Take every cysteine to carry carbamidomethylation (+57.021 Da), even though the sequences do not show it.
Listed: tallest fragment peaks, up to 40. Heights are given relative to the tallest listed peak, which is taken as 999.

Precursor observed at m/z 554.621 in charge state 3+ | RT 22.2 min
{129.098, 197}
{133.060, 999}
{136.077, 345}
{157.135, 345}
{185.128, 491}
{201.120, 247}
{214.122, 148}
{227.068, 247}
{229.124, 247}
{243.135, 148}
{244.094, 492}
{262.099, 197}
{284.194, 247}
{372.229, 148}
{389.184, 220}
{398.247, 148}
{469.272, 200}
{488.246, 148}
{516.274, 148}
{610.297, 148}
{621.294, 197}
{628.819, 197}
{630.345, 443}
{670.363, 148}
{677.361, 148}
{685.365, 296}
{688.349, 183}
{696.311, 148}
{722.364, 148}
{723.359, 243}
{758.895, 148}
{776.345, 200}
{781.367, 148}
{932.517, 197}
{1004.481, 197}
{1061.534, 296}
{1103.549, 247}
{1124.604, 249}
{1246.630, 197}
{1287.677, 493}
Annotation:
y(1) +N	133.060
y(2) +E	262.099
y(6)	781.367
b(2) +AI	185.128
b(3) +V	284.194
b(4) +N	398.247
b(5) +A	469.272
b(12)	1124.604
b(13) +Y	1287.677
y(2)-H2O	244.094
y(9)-H2O	1061.534
y(12)-H2O	1246.630
a(2)	157.135
immonium Y	136.077
Assignment: AIVNAGGANIKDYIEN
Estimated confidence: 0.99
Alternative assignments: none close
Molecular formula: C72H116N20O25 | Explained intensity: 48% | Cleavages seen: 9 of 15 | Observed mass: 1660.841 Da | Order not fixed by the main ion series: A1-I2, G6-I10, K11-D12

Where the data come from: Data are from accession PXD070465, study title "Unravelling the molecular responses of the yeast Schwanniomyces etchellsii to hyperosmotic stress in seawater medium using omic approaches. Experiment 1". The sample: organism: Schwanniomyces etchellsii; strain: CECT 11406; material: yeast cells. Proteolysis was carried out with trypsin. The experiment used TripleTOF 6600+ as its mass spectrometer.